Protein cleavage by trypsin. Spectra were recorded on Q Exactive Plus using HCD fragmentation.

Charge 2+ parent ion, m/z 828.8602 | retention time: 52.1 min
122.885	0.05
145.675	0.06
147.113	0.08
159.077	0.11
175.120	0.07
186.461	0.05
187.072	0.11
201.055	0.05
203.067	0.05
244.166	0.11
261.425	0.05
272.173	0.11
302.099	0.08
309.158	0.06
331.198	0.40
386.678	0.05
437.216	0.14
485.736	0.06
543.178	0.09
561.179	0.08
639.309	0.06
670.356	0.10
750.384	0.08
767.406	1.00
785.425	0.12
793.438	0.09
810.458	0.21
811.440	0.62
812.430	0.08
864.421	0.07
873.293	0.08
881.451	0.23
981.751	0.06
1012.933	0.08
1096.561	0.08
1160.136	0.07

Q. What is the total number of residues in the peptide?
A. It contains 16 residues.

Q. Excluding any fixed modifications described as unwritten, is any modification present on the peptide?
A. No, none to report.

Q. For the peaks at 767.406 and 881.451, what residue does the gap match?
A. Gap: 114.045 | Match: asparagine (N) | Residue mass: 114.043

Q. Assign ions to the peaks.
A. [(147.113, "y(1)"), (331.198, "y(3)"), (670.356, "y(6)"), (767.406, "y(7)"), (881.451, "y(8)"), (187.072, "b(2)"), (302.099, "b(3)"), (561.179, "b(6)"), (750.384, "y(7)-NH3"), (864.421, "y(8)-NH3"), (873.293, "b(9)-NH3"), (159.077, "a(2)"), (203.067, "internal-DS"), (309.158, "internal-NPP"), (437.216, "internal-QNPP")]

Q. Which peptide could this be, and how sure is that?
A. DADSGDSQNPPNQPSK (0.99)

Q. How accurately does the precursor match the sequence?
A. The computed m/z is 828.8584; the error is therefore +2.1 ppm.

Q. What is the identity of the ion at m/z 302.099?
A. The peak at m/z 302.099 is assigned to b(3), which represents the first 3 residues (DAD), charge 1+.

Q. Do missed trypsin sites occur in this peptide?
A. Zero.

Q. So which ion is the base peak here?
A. m/z 767.406 is labelled y(7), which refers to the last 7 residues (PPNQPSK), charge 1+.